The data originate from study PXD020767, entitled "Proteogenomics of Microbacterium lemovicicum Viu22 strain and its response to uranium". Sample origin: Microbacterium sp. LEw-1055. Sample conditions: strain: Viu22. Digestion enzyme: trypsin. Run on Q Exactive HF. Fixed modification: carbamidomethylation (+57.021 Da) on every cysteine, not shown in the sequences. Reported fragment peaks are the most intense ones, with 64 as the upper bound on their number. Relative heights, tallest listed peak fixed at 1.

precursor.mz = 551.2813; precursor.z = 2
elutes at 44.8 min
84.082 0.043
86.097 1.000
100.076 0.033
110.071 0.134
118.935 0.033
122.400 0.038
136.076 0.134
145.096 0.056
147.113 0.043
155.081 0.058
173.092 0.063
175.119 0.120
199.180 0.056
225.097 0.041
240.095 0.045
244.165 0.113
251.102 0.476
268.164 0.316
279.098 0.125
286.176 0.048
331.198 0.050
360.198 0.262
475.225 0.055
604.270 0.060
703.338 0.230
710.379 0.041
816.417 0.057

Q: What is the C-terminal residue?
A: K (lysine).

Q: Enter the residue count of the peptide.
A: 9 residues in total.

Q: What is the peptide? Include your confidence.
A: DYIELHSPK (prob. 90%) or DYIEIHSPK (prob. 10%)

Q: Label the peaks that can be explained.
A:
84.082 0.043 [imm K-NH3]
86.097 1.000 [imm L/I]
100.076 0.033 [unknown]
110.071 0.134 [imm H]
118.935 0.033 [unknown]
122.400 0.038 [unknown]
136.076 0.134 [imm Y]
145.096 0.056 [unknown]
147.113 0.043 [y1]
155.081 0.058 [unknown]
173.092 0.063 [unknown]
175.119 0.120 [unknown]
199.180 0.056 [unknown]
225.097 0.041 [int(HS)]
240.095 0.045 [unknown]
244.165 0.113 [y2]
251.102 0.476 [a2]
268.164 0.316 [unknown]
279.098 0.125 [b2]
286.176 0.048 [unknown]
331.198 0.050 [y3]
360.198 0.262 [unknown]
475.225 0.055 [unknown]
604.270 0.060 [unknown]
703.338 0.230 [unknown]
710.379 0.041 [y6]
816.417 0.057 [unknown]
Probable co-eluting peptide: ATLLVEDGQR/2 at m/z 551.30, with b2 173.092, y1 175.119, b3 286.176, y3 360.198, y4 475.225, y5 604.270, y6 703.338, y7 816.417